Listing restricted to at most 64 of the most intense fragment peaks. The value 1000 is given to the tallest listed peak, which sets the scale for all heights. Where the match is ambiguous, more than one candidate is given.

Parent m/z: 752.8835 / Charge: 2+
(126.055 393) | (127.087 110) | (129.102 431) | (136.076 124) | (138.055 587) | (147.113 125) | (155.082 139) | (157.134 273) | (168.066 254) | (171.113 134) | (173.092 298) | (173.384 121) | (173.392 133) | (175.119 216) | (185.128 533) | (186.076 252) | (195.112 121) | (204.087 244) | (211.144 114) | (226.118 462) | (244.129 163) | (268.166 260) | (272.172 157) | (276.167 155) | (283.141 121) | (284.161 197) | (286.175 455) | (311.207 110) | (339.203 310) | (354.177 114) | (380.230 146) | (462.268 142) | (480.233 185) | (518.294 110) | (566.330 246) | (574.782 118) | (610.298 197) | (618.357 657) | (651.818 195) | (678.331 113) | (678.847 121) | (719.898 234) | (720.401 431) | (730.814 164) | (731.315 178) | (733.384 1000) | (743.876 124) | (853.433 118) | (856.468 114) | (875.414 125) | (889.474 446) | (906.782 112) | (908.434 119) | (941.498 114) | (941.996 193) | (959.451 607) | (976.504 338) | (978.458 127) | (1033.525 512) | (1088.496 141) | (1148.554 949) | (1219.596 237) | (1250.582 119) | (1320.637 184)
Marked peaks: y1 +R = 175.119; y2 +T = 276.167; y4 +SV = 462.268; y6 +GV = 618.357; y7 +D = 733.384; y9 +GV = 889.474; y10 +S = 976.504; y11 +G = 1033.525; y12 +D = 1148.554; y12²⁺ = 574.782; y13 +A = 1219.596; y13²⁺ = 610.298; y14 +T = 1320.637; b2 +IA = 185.128; b3 +T = 286.175; y14-H2O²⁺ = 651.818; b3-H2O = 268.166; b4-H2O = 339.203; a2 = 157.134; precursor-H2O²⁺ = 743.876; internal AT-H2O = 155.082; internal AT = 173.092; internal ATA-H2O = 226.118; internal ATA = 244.129
Peptide: IATADGSGVDGVSVTR
How sure: 99%
PTMs: none; Elemental formula: C61H105N19O25; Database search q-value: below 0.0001; Observed mass: 1503.752 Da; Residues the ladder does not order: I1-A2, G8-V9, G11-V12, S13-V14

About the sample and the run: Label-free metaproteomics of stool microbes from healthy volunteers and ulcerative colitis patients, run in parallel with 16S rRNA sequencing, to find proteins differing between the groups. A subset of samples was also enriched with a biotinylated fluorophosphonate probe to profile active serine hydrolases. Experimental condition: organism: human gut microbiota; material: fecal microbes (stool). The proteins underwent trypsin digestion. Measured on Orbitrap Fusion (HCD).